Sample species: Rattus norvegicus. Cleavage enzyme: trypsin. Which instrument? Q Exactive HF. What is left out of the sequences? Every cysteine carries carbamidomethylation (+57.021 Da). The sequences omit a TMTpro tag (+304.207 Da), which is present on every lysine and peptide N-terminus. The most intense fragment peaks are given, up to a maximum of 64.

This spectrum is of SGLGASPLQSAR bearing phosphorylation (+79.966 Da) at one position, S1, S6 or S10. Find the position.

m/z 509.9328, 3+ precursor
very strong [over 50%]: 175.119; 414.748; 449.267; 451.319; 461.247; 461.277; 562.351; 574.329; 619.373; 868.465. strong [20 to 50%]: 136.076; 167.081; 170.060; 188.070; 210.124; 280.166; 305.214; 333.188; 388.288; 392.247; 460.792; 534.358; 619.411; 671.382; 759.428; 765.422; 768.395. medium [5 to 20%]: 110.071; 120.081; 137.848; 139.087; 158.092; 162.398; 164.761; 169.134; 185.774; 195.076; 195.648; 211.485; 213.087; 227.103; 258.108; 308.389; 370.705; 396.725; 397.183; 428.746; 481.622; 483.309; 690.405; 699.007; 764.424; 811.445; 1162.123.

The signal assigned to y3 at 333.188, y4 at 461.247 and y5 at 574.329 is compatible with S6 and not with S10. A fit to b2 at 449.267, b3 at 562.351 and b4 at 619.373 is obtained with S6 and not with S1. Assigned site S6: SGLGAS[Phospho]PLQSAR.

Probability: 0.99
Fragment matches: 158.09 -> y1-17; 175.12 -> y1; 305.21 -> whole tag; 333.19 -> y3; 370.71 -> y7-98^2; 392.25 -> b1; 449.27 -> b2; 461.25 -> y4; 534.36 -> a3; 562.35 -> b3; 574.33 -> y5; 619.37 -> b4; 671.38 -> y6; 690.41 -> b5; 759.43 -> b6-98; 811.45 -> y8-98; 868.47 -> y9-98